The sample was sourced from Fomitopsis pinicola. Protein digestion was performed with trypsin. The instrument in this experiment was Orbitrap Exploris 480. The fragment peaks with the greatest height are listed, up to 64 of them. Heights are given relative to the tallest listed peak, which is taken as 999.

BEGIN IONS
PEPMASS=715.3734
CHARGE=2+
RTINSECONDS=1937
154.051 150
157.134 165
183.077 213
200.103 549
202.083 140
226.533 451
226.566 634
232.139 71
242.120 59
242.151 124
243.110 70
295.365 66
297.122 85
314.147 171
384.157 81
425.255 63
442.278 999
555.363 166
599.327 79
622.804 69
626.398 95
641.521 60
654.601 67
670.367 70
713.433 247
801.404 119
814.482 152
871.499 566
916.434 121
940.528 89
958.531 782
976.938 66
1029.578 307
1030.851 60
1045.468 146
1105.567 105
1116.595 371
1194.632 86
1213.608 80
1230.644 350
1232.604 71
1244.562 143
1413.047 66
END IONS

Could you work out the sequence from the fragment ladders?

The precursor is at m/z 715.3734, its charge is 2+, and its neutral mass is 1428.732 Da.

In the y series, reading runs from the C-terminus and begins at water plus a proton (19.018):
y2 232.139: +213.121 = perhaps G + R, or N + V (order unknown)
y4 442.278: +210.139 = perhaps L/I + P (order unknown)
y5 555.363: +113.085 = L/I
y6 626.398: +71.035 = A
y7 713.433: +87.035 = S
y8 814.482: +101.049 = T
y9 871.499: +57.017 = G
y10 958.531: +87.032 = S
y11 1029.578: +71.047 = A
y12 1116.595: +87.017 = S
y13 1230.644: +114.049 = N
Subtract the last y ion from the whole peptide (MH+): 199.10 = perhaps A + Q (order unknown)

Reading the b ions from the N-terminus, with a proton (1.007) as the start:
b2 200.103: +199.096 = perhaps A + Q (order unknown)
b3 314.147: +114.044 = N

Combined: [199.096 Da]NSASGTSAL[210.139 Da][213.121 Da]. These steps give only the mass of each gap. Mass does not tell L from I, so L stands for either.

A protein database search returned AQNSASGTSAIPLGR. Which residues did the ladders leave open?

The gap of 199.096 is AQ, calculated 199.096.
The gap of 210.139 is PL, calculated 210.137.
The gap of 213.121 is GR, calculated 213.123.
Its calculated mass is 1428.732 Da, and the precursor gives 1428.732.

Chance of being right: 0.99
Assignments: b2-NH3 183.077, b2 200.103, int(NS) 202.083, y2 232.139, int(QN) 243.110, b3-NH3 297.122, b3 314.147, b4-NH3 384.157, y4-NH3 425.255, y4 442.278, y5 555.363, y6 626.398, y7 713.433, y8 814.482, y9 871.499, y10-H2O 940.528, y10 958.531, y11 1029.578, y12 1116.595, y13-NH3 1213.608, y13 1230.644